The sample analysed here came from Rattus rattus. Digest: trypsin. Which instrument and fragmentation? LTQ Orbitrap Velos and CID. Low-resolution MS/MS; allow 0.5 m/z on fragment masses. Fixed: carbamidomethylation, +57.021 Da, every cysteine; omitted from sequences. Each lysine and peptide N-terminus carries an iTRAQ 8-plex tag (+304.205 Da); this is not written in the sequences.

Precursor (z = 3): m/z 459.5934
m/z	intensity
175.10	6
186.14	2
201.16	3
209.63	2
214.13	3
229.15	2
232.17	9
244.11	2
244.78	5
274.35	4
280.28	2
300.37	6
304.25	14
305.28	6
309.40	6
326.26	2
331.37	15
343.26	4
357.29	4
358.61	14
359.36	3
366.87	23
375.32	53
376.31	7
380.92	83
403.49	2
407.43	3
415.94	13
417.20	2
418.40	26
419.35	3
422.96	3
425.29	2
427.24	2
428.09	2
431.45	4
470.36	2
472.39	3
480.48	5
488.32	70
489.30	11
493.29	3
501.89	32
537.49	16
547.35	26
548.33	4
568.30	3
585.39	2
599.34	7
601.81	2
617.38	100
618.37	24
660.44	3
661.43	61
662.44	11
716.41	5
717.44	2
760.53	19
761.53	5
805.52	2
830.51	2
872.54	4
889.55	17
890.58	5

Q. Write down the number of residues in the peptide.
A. 9 residues.

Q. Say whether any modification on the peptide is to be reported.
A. Modifications to report: none.

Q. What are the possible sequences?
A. LENVELAER
Assignment confidence: very high

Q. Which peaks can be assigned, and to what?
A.
175.10,y1
244.78,y4 2+
304.25,y2
309.40,y5 2+
331.37,b3 2+
357.29,y3-H2O
358.61,y6 2+
375.32,y3
376.31,y3 isotope
380.92,b4 2+
415.94,y7 2+
418.40,b1
419.35,b1 isotope
470.36,y4-H2O
480.48,y8 2+
488.32,y4
489.30,y4 isotope
501.89,b6 2+
537.49,b7 2+
547.35,b2
548.33,b2 isotope
599.34,y5-H2O
617.38,y5
618.37,y5 isotope
661.43,b3
662.44,b3 isotope
716.41,y6
717.44,y6 isotope
760.53,b4
761.53,b4 isotope
830.51,y7
872.54,b5-NH3
889.55,b5
890.58,b5 isotope

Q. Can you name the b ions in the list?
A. b1, b2, b3, b4, b5, b6 and b7.